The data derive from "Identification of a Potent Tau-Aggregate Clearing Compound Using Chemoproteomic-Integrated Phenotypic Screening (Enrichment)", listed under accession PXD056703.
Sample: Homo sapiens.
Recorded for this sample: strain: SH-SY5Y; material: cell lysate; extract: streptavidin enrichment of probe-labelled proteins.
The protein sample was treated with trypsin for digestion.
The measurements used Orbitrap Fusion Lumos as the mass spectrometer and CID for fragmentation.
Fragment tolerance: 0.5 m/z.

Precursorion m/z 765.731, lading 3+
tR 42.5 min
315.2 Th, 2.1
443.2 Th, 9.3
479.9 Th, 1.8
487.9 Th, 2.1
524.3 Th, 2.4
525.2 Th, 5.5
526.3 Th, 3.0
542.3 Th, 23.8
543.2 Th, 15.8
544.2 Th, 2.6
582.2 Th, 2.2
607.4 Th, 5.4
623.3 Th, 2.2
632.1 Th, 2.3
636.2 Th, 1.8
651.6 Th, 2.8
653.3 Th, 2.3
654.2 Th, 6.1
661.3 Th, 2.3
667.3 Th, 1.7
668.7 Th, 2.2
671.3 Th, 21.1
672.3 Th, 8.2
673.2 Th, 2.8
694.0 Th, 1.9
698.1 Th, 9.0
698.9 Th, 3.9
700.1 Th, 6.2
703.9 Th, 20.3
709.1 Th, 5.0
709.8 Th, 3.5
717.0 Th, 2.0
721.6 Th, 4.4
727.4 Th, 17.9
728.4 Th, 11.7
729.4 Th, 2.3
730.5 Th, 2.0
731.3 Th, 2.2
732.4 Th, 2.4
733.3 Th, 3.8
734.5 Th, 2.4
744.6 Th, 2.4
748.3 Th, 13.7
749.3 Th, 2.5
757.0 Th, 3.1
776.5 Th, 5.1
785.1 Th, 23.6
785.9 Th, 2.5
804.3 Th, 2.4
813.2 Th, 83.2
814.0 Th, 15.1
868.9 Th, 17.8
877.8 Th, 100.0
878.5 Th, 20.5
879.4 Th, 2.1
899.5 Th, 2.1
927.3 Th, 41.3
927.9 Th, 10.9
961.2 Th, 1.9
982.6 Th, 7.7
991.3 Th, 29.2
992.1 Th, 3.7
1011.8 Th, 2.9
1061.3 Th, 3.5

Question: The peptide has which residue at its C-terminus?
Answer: Arginine, i.e. R.

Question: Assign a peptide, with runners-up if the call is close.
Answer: DAQQVEPEGQEK[TMT6plex]PSPATVR
Estimated confidence: very strong

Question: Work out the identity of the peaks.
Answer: 727.4 y7, 607.4 y9++, 700.1 y11++, 813.2 y13++, 877.8 y14++, 927.3 y15++, 991.3 y16++, 703.9 y17+++, 315.2 b3, 443.2 b4, 671.3 b6, 785.1 b12++, 524.3 b5-H2O, 653.3 b6-H2O, 654.2 b6-NH3, 672.3 b6 isotope

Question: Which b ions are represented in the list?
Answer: b3, b4, b6 and b12.